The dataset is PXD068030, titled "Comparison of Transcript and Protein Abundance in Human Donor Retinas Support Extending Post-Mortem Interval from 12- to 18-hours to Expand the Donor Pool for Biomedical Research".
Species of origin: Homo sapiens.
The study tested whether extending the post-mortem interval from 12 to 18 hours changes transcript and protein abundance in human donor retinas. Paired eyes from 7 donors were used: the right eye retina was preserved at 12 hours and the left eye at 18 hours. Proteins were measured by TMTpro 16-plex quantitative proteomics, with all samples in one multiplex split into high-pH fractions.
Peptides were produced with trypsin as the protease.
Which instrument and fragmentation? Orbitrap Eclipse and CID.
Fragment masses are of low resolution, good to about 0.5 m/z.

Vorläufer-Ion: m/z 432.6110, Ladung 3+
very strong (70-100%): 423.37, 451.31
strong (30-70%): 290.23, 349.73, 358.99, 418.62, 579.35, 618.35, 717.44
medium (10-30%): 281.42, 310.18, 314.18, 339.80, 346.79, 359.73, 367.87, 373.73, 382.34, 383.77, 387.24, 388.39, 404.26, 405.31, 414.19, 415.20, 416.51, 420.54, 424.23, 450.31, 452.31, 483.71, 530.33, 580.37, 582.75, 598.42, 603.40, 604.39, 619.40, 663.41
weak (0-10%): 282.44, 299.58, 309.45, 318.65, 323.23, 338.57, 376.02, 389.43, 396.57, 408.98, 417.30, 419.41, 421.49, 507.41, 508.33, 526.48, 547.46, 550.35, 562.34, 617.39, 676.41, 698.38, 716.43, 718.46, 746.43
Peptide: [+304.2071]-SIGSPVK[+304.2071]
Assignment confidence: medium
Measured neutral mass: 1294.811 Da
Annotation: 451.31: y1, 550.35: y2, 367.87: y4 2+, 396.57: y5 2+, 562.34: b3, 746.43: b5, 373.73: b5 2+, 423.37: b6 2+, 716.43: y4-H2O, 452.31: y1 M+1